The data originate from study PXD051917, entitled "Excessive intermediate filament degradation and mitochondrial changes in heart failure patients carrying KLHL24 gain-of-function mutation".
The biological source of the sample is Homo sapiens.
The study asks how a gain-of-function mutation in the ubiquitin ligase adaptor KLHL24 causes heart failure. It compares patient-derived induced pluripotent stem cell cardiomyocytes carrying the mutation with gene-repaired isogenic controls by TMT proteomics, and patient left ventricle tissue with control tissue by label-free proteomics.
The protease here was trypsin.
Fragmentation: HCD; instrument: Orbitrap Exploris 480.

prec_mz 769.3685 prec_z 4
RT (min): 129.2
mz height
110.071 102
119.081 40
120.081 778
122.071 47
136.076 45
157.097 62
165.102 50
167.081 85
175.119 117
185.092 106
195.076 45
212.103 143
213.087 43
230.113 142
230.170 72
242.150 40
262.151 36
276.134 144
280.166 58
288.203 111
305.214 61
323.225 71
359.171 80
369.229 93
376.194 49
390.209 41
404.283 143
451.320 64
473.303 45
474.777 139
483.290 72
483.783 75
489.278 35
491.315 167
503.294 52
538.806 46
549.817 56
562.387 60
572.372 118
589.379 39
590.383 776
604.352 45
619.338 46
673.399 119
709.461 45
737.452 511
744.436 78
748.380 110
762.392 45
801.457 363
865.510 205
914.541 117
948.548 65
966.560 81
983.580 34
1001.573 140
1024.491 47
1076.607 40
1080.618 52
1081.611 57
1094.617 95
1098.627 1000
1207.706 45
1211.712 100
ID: [TMTpro]-NAEEFELTNIDMVQC[Carbamidomethyl]DVC[Carbamidomethyl]LLSNR [0.90]
PTMs: a TMTpro tag on the N-terminus, carbamidomethylation on C15 and carbamidomethylation on C18
Calculated monoisotopic mass: 3073.4479 Da
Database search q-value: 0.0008
From protein: rRNA N(6)-adenosine-methyltransferase METTL5 (METTL5, Q9NRN9)
Species: Homo sapiens
Observed mass: 3073.445 Da
Peaks accounted for: 120.081 imm. F; 175.119 y1; 305.214 intact tag; 359.171 y3-NH3; 376.194 y3; 489.278 y4; 619.338 b3; 748.380 b4; 762.392 y6; 1024.491 b6
Looks chimeric with: [TMTpro]-VSVFQTQLPSLGAGLLQSR, 3+, precursor 769.11. Ions: 262.151 y2; 390.209 y3; 491.315 b2; 503.294 y4; 590.383 b3; 673.399 y6; 737.452 b4; 744.436 y7; 801.457 y8; 865.510 b5; 914.541 y9; 966.560 b6; 1001.573 y10; 1094.617 b7; 1098.627 y11; 1207.706 b8; 1211.712 y12